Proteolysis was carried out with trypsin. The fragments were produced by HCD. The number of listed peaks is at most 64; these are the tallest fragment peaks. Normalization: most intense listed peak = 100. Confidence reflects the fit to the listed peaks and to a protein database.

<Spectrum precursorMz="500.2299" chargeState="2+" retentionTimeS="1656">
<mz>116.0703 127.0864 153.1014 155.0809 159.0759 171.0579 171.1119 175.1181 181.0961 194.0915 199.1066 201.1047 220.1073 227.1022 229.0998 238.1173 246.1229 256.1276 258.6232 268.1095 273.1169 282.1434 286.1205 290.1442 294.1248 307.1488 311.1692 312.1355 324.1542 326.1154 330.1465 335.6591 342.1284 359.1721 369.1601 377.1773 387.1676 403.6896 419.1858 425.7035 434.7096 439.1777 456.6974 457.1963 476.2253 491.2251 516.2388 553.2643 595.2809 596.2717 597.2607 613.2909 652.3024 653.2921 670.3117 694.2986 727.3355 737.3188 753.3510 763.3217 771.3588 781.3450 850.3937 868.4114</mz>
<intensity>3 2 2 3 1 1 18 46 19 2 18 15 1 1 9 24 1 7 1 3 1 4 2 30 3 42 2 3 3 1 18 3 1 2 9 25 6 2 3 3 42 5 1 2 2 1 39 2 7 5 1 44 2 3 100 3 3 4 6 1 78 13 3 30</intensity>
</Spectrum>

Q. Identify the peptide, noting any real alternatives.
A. MPTGPPEDR
Estimated confidence: very strong
Could also be: nothing close

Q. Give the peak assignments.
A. 127.0864 internal-GP-CO; 155.0809 internal-GP; 159.0759 internal-TG; 171.1119 internal-PT-CO; 175.1181 y(1); 181.0961 internal-PT-H2O; 199.1066 internal-PT; 201.1047 a(2); 227.1022 internal-PE; 229.0998 b(2); 238.1173 internal-PTG-H2O; 256.1276 internal-PTG; 258.6232 y(4) 2+; 273.1169 y(2)-NH3; 290.1442 y(2); 307.1488 y(5) 2+; 312.1355 b(3)-H2O; 324.1542 internal-PPE; 330.1465 b(3); 335.6591 y(6) 2+; 342.1284 internal-PED; 359.1721 a(4); 369.1601 b(4)-H2O; 377.1773 y(7)-H2O 2+; 387.1676 b(4); 419.1858 y(3); 425.7035 y(8)-H2O 2+; 434.7096 y(8) 2+; 439.1777 internal-PPED; 491.2251 parent-H2O 2+; 516.2388 y(4); 595.2809 y(5)-H2O; 613.2909 y(5); 652.3024 y(6)-H2O; 653.2921 y(6)-NH3; 670.3117 y(6); 753.3510 y(7)-H2O; 771.3588 y(7); 850.3937 y(8)-H2O; 868.4114 y(8)

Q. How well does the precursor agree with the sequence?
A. Calc. m/z 500.2318, error -3.9 ppm.

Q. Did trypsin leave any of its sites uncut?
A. None present.

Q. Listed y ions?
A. y1, y2, y3, y4, y5, y6, y7 and y8.

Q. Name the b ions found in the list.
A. b2, b3 and b4.